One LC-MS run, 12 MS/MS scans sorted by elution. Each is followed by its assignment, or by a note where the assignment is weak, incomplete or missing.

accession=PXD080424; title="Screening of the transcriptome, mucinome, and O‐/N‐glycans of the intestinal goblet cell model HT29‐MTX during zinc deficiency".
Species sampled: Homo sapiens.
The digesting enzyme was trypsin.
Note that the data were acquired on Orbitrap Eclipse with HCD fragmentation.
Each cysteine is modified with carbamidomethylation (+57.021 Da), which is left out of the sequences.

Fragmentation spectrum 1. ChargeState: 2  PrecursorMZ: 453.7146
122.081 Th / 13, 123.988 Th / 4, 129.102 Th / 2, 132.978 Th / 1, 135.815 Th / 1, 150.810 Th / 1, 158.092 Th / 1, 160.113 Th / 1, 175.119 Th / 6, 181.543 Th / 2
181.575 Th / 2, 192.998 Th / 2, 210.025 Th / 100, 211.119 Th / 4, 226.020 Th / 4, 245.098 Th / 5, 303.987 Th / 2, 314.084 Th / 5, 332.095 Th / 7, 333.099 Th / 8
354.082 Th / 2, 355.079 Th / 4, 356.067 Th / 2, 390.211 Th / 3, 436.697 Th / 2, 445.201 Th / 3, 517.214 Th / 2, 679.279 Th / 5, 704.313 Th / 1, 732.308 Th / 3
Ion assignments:
175.119,y1
390.211,y3
679.279,y5
517.214,b4
732.308,b6
158.092,y1-NH3
211.119,b2-NH3
704.313,a6
445.201,p-NH3++
Rank 1: ARCESQR (prob. 0.80)

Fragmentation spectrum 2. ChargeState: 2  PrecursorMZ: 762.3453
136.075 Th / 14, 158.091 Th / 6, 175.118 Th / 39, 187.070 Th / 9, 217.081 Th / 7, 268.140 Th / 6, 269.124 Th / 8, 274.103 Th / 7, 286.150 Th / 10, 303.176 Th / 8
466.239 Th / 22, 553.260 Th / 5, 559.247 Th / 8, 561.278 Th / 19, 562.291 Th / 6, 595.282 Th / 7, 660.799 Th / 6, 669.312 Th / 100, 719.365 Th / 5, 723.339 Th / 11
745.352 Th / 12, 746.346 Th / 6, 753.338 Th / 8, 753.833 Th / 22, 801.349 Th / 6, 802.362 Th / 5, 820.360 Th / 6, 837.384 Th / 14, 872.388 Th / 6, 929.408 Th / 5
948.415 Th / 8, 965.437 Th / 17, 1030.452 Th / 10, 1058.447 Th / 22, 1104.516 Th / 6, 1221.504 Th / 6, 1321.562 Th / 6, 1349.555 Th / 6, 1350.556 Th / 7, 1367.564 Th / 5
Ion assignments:
175.118,y1
303.176,y2
466.239,y3
595.282,y4
723.339,y5
837.384,y6
965.437,y7
561.278,y8++
669.312,y10++
187.070,b2
274.103,b3
559.247,b5
801.349,b7
929.408,b8
1058.447,b9
1221.504,b10
1349.555,b11
158.091,y1-NH3
286.150,y2-NH3
820.360,y6-NH3
948.415,y7-NH3
1104.516,y8-NH3
660.799,y10-NH3++
1030.452,a9
753.338,p-H2O++
753.833,p-NH3++
217.081,internal SE
136.075,imm Y
1350.556,b11 isotope
Rank 1: ADSERQNQEYQR (prob. 0.99)
Molecular formula: C60H94N22O25
Matched intensity: 85%
Bond coverage: 10 of 11
Protein's organism: Homo sapiens

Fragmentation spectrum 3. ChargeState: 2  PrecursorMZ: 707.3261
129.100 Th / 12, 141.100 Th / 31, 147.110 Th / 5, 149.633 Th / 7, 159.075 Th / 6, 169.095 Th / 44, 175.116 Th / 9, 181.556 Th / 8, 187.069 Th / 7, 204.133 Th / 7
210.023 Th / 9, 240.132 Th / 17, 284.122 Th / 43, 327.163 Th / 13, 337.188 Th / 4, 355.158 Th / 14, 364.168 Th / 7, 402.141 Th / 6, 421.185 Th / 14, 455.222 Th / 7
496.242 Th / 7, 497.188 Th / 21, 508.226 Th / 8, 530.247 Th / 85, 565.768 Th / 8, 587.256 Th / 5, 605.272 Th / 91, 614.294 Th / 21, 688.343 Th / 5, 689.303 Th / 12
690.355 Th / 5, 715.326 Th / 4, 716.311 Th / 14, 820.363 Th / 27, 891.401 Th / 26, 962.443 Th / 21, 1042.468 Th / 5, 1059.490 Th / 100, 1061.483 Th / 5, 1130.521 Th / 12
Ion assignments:
147.110,y1
204.133,y2
364.168,y3
421.185,y4
508.226,y5
605.272,y6
820.363,y8
891.401,y9
962.443,y10
1059.490,y11
530.247,y11++
1130.521,y12
565.768,y12++
614.294,y13++
187.069,b2
284.122,b3
355.158,b4
587.256,y6-H2O
715.326,y7-H2O
716.311,y7-NH3
1042.468,y11-NH3
159.075,a2
240.132,internal APA
337.188,internal APAP
455.222,internal PAASQ
Rank 1: DAPAPAASQPSGCGK (prob. 0.99)
Molecular formula: C57H92N18O22S
Matched intensity: 74%
Bond coverage: 12 of 14
Protein's organism: Homo sapiens

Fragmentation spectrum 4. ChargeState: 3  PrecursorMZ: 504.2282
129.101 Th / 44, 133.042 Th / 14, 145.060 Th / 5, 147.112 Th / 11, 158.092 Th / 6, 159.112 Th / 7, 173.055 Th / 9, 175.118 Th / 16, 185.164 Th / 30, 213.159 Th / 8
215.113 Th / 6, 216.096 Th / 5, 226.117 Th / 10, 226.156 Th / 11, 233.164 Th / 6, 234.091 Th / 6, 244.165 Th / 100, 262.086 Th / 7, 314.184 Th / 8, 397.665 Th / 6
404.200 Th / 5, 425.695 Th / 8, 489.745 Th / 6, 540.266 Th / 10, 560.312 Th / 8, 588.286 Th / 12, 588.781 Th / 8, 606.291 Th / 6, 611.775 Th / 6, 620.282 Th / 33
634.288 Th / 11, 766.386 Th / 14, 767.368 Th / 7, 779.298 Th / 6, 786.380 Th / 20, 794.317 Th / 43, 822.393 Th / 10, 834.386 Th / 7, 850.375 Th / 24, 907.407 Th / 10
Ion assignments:
147.112,y1
244.165,y2
404.200,y3
606.291,y5
850.375,y7
425.695,y7++
489.745,y8++
540.266,y9++
620.282,y10++
173.055,b2
129.101,y1-H2O
226.156,y2-H2O
588.286,y5-H2O
786.380,y7-CH4SO
611.775,y10-NH3++
145.060,a2
234.091,internal CT-CO
262.086,internal CT
133.042,imm C(cam)
Rank 1: DGVCTKPM(ox)TTCPK (prob. 0.99)
Molecular formula: C60H103N17O22S3
Matched intensity: 59%
Bond coverage: 9 of 12
Protein's organism: Homo sapiens

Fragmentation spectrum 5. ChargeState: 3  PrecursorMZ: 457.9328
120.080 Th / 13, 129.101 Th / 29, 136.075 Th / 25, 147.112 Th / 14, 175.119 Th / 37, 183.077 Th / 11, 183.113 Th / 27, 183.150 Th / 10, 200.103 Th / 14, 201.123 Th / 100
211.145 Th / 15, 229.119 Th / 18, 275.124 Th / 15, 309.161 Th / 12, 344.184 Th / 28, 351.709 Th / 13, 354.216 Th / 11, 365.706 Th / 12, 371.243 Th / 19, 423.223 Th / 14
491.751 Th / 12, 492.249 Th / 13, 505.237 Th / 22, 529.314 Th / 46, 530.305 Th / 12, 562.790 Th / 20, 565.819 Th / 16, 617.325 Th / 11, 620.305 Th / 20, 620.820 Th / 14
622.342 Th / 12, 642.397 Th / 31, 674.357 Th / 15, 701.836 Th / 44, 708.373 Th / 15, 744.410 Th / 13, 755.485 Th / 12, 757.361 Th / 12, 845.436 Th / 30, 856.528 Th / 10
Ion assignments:
175.119,y1
371.243,y3
529.314,y5
642.397,y6
755.485,y7
856.528,y8
565.819,y10++
617.325,b5
309.161,b5++
365.706,b6++
354.216,y3-NH3
Rank 1: IQHHTLLASPVR (prob. 0.99)
Molecular formula: C61H102N20O16
Matched intensity: 27%
Bond coverage: 7 of 11
Protein's organism: Bos taurus

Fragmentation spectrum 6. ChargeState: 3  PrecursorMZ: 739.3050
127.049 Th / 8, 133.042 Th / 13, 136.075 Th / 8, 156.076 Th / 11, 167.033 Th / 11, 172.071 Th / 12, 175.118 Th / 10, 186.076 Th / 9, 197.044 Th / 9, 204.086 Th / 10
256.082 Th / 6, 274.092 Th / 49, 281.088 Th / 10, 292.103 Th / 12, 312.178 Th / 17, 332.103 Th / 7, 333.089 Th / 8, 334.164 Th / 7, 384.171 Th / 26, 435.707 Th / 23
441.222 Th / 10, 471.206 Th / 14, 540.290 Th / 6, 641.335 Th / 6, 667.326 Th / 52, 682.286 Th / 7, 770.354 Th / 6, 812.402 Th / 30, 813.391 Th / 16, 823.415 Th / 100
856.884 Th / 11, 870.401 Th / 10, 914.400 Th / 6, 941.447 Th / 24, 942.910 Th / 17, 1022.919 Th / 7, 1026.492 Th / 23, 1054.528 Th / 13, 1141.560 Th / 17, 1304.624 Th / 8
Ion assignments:
175.118,y1
312.178,y2
441.222,y3
540.290,y4
641.335,y5
812.402,y7
941.447,y8
1054.528,y9
1141.560,y10
1304.624,y11
856.884,y15++
914.400,y16++
942.910,y17++
1022.919,y18++
682.286,y18+++
172.071,b2
332.103,b3
333.089,internal CGD
133.042,imm C(cam)
136.075,imm Y
Rank 1: GNCGDSSSM(ox)YSLEGNTVEHR (prob. 0.99)
Molecular formula: C86H134N28O37S2
Matched intensity: 37%
Bond coverage: 14 of 19
Protein's organism: Homo sapiens

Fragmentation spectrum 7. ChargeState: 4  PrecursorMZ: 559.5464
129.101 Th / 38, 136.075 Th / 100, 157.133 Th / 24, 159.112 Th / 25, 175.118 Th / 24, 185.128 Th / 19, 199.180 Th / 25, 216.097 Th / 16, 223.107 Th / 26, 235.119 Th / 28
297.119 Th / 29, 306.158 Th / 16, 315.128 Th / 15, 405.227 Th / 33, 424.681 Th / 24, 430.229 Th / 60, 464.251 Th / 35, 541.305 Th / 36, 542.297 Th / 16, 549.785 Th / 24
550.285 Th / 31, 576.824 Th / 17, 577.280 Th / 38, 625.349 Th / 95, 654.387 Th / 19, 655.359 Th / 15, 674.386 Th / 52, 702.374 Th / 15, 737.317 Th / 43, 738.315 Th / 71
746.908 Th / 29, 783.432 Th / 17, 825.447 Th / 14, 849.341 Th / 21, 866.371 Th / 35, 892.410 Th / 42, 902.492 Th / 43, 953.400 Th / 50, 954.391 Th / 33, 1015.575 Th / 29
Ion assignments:
541.305,y5
654.387,y6
783.432,y7
185.128,b2
129.101,y1-H2O
157.133,a2
Rank 1: LASEAKPAAVAAENEEIGSHIK (prob. 0.60)
Probable co-eluting peptide: SVKDPHLSLEQLGQK [z=3] - b4 430.229, y6 702.374, y8 902.492, y9 1015.575

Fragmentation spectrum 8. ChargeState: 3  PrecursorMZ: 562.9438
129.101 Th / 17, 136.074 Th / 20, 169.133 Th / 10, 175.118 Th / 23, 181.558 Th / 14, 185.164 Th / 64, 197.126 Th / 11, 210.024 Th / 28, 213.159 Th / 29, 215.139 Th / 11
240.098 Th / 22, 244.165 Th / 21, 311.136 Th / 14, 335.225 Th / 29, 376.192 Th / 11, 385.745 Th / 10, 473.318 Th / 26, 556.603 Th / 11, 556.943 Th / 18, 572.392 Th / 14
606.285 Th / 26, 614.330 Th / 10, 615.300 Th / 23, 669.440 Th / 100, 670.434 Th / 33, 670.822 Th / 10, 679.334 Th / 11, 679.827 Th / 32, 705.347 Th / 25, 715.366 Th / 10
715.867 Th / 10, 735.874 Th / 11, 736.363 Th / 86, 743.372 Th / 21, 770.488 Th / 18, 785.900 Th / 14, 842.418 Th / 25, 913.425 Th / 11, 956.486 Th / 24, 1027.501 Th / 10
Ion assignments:
244.165,y2
614.330,y5
615.300,y10++
679.334,y11++
736.363,y12++
743.372,b6
129.101,y1-H2O
606.285,y10-H2O++
670.822,y11-NH3++
556.943,p-H2O+++
Rank 1: KSNQERSNECLPPK (prob. 0.90)
Molecular formula: C68H115N23O25S
Matched intensity: 27%
Bond coverage: 6 of 13
Protein's organism: Homo sapiens

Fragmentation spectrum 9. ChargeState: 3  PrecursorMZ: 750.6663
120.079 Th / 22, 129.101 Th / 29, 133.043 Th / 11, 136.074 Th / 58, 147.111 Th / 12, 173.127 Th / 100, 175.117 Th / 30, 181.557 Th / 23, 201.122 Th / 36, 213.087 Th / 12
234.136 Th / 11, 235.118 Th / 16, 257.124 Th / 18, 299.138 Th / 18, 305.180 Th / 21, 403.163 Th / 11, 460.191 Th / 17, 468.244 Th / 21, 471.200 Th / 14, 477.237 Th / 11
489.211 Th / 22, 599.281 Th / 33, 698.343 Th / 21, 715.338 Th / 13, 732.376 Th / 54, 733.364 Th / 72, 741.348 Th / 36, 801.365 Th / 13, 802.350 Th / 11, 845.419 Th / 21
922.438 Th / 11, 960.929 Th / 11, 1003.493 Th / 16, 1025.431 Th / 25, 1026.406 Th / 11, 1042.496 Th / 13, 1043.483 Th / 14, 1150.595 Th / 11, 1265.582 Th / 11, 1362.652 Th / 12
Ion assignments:
147.111,y1
305.180,y3
468.244,y4
599.281,y5
698.343,y6
845.419,y7
1003.493,y9
1025.431,y18++
201.122,b2
129.101,y1-H2O
173.127,a2
120.079,imm F
133.043,imm C(cam)
136.074,imm Y
Rank 1: TVLMNHCSGSCGTFVMYSAK (prob. 0.90)
Molecular formula: C94H148N26O30S4
Matched intensity: 46%
Bond coverage: 8 of 19
Protein's organism: Homo sapiens

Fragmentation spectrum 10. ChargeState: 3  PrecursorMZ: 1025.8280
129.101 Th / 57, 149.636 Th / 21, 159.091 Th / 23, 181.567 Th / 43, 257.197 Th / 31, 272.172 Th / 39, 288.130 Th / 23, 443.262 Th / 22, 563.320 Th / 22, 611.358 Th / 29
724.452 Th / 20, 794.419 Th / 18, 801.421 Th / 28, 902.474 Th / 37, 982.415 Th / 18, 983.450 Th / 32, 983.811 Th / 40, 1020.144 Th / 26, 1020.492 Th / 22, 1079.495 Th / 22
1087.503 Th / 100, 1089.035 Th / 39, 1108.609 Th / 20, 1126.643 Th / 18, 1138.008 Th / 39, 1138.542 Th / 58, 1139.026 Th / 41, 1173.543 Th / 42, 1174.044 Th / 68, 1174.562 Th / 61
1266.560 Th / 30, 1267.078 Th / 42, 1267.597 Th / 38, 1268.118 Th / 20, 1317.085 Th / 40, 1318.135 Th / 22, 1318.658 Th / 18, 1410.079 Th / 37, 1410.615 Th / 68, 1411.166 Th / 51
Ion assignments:
272.172,y2
563.320,y10++
1087.503,y19++
1173.543,y21++
257.197,b2
129.101,b2++
443.262,b4
801.421,b7
902.474,b8
611.358,y5-NH3
724.452,y6-NH3
1108.609,y10-NH3
1020.144,p-NH3+++
159.091,imm W
1174.044,y21++ isotope
Rank 1: KKGETWATPNCSEATCEGNNVISLRPR (prob. 0.90)
Molecular formula: C127H207N41O44S2
Matched intensity: 40%
Bond coverage: 7 of 26
Protein's organism: Homo sapiens

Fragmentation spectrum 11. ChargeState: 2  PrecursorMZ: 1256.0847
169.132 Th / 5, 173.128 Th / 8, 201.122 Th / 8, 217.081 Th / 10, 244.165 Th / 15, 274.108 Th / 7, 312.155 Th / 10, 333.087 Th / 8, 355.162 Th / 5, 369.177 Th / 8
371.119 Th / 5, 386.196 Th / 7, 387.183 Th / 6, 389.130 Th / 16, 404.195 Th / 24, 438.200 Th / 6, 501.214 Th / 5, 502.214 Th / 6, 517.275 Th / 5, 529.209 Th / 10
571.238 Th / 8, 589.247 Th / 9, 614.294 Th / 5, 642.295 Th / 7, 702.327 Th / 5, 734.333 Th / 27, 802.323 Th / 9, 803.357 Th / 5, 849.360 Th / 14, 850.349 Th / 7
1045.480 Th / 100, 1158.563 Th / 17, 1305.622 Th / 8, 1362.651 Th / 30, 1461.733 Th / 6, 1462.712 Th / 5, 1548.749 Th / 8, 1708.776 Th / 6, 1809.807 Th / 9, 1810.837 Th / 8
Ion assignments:
244.165,y2
404.195,y3
517.275,y4
734.333,y6
849.360,y7
1045.480,y9
1158.563,y10
1305.622,y11
1362.651,y12
1461.733,y13
1548.749,y14
1708.776,y15
1809.807,y16
201.122,b2
589.247,b6
702.327,b7
571.238,b6-H2O
173.128,a2
217.081,internal SE
312.155,internal PVD
333.087,internal DGC
369.177,internal PVDG
389.130,internal SEGD
529.209,internal PVDGC
Rank 1: SLSEGDITCSVGFIPVDGCICPK (prob. 0.99)
Molecular formula: C106H171N27O37S3
Matched intensity: 79%
Bond coverage: 15 of 22
Protein's organism: Homo sapiens

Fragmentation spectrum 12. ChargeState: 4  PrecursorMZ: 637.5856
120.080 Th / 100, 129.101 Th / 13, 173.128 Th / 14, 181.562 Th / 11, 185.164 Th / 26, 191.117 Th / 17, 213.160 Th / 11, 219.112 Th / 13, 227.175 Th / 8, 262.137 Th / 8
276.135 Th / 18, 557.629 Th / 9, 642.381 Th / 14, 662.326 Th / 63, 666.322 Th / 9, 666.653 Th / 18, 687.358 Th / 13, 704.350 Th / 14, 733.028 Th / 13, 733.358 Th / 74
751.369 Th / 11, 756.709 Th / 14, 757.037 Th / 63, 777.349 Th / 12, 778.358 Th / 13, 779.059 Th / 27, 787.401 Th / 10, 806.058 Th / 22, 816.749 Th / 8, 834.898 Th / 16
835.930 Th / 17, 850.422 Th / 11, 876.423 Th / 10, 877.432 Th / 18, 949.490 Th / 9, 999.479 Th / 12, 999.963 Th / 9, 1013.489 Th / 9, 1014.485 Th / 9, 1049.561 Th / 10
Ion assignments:
262.137,y2
642.381,y6
787.401,y14++
835.930,y15++
557.629,y15+++
779.059,y20+++
816.749,y21+++
213.160,b2
877.432,b7
129.101,y1-H2O
1013.489,b9-H2O
1014.485,b9-NH3
185.164,a2
120.080,imm F
Rank 1: VLMEKEFPGFLENQKDPLAVDK (prob. 0.90)
Molecular formula: C116H183N27O35S
Matched intensity: 36%
Bond coverage: 6 of 21
Protein's organism: Homo sapiens